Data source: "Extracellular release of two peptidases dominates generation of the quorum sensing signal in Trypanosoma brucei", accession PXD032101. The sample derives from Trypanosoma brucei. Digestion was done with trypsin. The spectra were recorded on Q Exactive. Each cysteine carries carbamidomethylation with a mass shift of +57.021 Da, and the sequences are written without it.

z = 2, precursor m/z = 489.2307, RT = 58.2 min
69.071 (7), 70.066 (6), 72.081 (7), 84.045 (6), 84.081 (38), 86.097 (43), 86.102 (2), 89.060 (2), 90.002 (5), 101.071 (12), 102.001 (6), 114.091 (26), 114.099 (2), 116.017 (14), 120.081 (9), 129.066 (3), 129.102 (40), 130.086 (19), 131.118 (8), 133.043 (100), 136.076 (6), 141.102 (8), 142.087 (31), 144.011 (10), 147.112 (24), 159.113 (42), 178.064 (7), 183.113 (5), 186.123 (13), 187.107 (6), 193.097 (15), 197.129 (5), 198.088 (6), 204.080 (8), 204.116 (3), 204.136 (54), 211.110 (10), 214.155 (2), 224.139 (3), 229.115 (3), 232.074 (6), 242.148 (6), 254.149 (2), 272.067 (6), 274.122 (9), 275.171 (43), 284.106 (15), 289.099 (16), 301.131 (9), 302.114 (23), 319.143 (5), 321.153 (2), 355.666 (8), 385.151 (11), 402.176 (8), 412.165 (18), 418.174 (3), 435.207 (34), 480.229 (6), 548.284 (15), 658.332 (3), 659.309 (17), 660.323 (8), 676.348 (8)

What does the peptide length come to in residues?
A total of 8 residues.

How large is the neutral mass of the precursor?
First m/z − 1.00728, then × 2: 976.447 Da.

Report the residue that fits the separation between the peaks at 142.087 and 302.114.
Between the peaks lies a gap of 160.027, matching cysteine (C) with carbamidomethylation, for which the residue mass is 160.031.

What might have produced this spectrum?
1) [Formyl]-LCQLCAGK 90%

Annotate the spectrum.
84.045: imm(Q-NH3)
84.081: imm(K-NH3)
86.097: imm(L/I)
101.071: imm(Q)
114.091: a1
129.066: internal-AG
129.102: y1-H2O
130.086: y1-NH3
133.043: imm(C(cam))
142.087: b1
147.112: y1
186.123: y2-H2O
187.107: y2-NH3
204.080: internal-CA-CO
204.136: y2
214.155: internal-QL-CO
232.074: internal-CA
242.148: internal-QL
274.122: a2
275.171: y3
284.106: b2-H2O
289.099: internal-CQ
302.114: b2
402.176: a3
412.165: b3-H2O
418.174: y4-NH3
435.207: y4
480.229: precursor-H2O++
548.284: y5
659.309: y6-NH3
676.348: y6

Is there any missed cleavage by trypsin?
The peptide contains none.

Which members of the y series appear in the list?
y1, y2, y3, y4, y5 and y6.

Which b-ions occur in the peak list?
b1 and b2.